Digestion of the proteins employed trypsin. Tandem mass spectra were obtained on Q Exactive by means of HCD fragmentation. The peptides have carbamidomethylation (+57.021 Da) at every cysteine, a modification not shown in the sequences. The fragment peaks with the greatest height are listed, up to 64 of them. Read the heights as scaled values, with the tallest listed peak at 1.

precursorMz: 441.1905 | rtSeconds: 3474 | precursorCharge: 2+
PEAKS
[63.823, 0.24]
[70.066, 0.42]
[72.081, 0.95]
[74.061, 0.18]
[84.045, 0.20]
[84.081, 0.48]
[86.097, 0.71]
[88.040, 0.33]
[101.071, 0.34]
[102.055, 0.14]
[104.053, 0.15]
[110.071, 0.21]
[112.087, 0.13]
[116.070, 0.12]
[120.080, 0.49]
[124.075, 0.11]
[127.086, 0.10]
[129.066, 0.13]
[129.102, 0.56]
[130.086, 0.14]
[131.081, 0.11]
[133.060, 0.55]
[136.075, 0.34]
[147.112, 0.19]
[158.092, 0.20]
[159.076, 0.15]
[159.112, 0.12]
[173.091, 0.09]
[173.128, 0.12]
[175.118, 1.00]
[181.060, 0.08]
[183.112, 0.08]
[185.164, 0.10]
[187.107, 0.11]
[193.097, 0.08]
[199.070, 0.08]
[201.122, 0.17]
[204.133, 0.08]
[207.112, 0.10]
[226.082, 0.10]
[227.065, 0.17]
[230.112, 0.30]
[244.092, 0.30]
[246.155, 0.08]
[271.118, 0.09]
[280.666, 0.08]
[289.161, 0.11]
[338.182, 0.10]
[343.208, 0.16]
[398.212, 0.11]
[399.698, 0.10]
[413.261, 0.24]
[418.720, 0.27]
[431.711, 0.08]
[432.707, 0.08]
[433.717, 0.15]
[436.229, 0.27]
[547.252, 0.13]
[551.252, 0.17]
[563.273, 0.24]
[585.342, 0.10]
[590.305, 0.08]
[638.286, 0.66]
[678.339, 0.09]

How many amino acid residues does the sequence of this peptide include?
Its length is 7 residues.

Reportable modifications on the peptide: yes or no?
No.

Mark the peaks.
175.118 y1
638.286 y5
120.080 imm. F
101.071 imm. Q
88.040 a1
244.092 b2
436.229 y3
158.092 y1-NH3
84.045 imm. Q-NH3
551.252 y4
227.065 b2-NH3
112.087 imm. R-NH3
289.161 y2
226.082 b2-H2O

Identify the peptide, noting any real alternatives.
DQSDFNR
How sure: 98%
Alternative assignments: nothing close

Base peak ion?
The m/z 175.118 peak is y1, meaning the last residue (R), charge 1+.